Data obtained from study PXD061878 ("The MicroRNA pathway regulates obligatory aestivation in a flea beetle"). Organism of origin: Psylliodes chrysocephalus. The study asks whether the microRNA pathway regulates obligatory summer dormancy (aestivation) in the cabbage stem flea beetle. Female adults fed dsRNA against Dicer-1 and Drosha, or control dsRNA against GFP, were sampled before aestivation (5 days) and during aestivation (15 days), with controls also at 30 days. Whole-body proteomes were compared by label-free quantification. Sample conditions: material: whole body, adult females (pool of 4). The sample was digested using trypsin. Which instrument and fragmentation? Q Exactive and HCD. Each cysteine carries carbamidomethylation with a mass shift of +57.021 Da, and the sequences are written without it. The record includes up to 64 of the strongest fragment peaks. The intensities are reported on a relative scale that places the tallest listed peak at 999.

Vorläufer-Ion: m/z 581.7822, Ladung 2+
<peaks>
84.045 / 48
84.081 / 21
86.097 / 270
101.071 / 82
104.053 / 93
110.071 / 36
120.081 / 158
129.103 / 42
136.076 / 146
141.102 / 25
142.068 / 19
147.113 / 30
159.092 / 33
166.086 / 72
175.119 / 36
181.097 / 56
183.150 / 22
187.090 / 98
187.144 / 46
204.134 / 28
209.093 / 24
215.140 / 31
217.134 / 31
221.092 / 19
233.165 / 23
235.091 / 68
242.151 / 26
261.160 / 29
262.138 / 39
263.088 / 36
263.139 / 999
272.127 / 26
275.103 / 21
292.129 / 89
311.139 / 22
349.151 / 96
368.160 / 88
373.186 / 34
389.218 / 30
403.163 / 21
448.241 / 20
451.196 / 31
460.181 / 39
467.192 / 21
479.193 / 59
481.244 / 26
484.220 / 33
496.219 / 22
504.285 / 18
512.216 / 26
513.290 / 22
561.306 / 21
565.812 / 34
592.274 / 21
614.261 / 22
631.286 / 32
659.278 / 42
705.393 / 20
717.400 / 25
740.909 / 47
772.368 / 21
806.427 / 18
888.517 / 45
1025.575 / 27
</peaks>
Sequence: YQGYFLQPF
Probability: 99%
Molecular formula: C59H75N11O14; Monoisotopic mass: 1161.5495 Da; Intensity explained: 65%; Bonds covered: 7 of 8; Measured neutral mass: 1161.550 Da; Cleavage: one end was not made by the enzyme
Peaks accounted for: 84.045: Imm-Q-NH3; 86.097: Imm-L/I; 101.071: Imm-Q; 120.081: Imm-F; 136.076: Imm-Y; 166.086: y1; 221.092: int GY; 233.165: int FL-CO; 242.151: int LQ; 261.160: int FL; 263.139: y2; 275.103: b2-NH3; 292.129: b2; 311.139: int YF; 349.151: b3; 368.160: int GYF; 373.186: y3-H2O; 389.218: int FLQ; 481.244: int GYFL; 484.220: a4; 496.219: int QGYF; 504.285: y4; 512.216: b4; 631.286: a5; 659.278: b5; 772.368: b6